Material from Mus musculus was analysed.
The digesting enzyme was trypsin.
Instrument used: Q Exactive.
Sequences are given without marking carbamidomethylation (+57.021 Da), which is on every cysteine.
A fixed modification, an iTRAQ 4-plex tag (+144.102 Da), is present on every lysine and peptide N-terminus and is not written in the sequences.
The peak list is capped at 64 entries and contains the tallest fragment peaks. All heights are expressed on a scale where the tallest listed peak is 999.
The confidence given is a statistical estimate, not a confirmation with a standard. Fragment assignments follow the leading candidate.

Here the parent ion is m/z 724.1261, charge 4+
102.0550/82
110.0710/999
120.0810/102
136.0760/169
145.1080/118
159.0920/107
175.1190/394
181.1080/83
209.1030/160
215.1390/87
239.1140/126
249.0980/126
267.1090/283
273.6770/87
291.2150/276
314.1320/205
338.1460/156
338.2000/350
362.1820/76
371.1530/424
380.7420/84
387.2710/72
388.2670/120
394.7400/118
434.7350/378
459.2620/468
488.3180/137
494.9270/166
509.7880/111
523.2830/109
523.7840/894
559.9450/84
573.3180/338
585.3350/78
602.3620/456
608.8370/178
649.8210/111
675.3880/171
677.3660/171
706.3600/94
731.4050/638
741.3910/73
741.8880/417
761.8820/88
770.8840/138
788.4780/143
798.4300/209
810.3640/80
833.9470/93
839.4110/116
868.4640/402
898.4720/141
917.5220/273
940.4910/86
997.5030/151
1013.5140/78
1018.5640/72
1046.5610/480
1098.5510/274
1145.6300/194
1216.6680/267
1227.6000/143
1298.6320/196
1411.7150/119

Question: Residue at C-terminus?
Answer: Arginine, i.e. R.

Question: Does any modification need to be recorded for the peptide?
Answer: The answer is no.

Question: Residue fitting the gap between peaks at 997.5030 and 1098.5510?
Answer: Observed difference: 101.0480. Matching residue: threonine (T). Residue mass: 101.0477.

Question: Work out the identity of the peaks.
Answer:
  175.1190 y1 +R
  387.2710 y3 +VL
  488.3180 y4 +T
  602.3620 y5 +N
  731.4050 y6 +E
  868.4640 y7 +H
  434.7350 y7++
  997.5030 y8 +E
  1098.5510 y9 +T
  1227.6000 y10 +E
  1298.6320 y11 +A
  649.8210 y11++
  1411.7150 y12 +L
  706.3600 y12++
  770.8840 y13++ +E
  839.4110 y14++ +H
  559.9450 y14+++
  273.6770 b2++ +KE
  675.3880 b3 +E
  338.2000 b3++
  788.4780 b4 +L
  394.7400 b4++
  917.5220 b5 +E
  459.2620 b5++
  1046.5610 b6 +E
  523.7840 b6++
  1145.6300 b7 +V
  573.3180 b7++
  1216.6680 b8 +A
  608.8370 b8++
  677.3660 b9++ +H
  741.8880 b10++ +E
  494.9270 b10+++
  798.4300 b11++ +L
  833.9470 b12++ +A
  898.4720 b13++ +E
  1013.5140 b15++ +TE
  585.3350 y5-NH3
  761.8820 y13-H2O++
  1018.5640 a6
  181.1080 AH-CO internal
  209.1030 AH internal
  239.1140 HE-CO internal
  249.0980 HE-H2O internal
  267.1090 HE internal
  338.1460 AHE internal
  102.0550 immonium E
  110.0710 immonium H
  145.1080 whole tag

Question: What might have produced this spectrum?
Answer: KEELEEVAHELAETEHENTVLR, probability 0.99

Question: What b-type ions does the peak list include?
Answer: b2, b3, b4, b5, b6, b7, b8, b9, b10, b11, b12, b13 and b15.

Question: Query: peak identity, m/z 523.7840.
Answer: For m/z 523.7840, the assignment is b6++: the first 6 residues (KEELEE), charge 2+.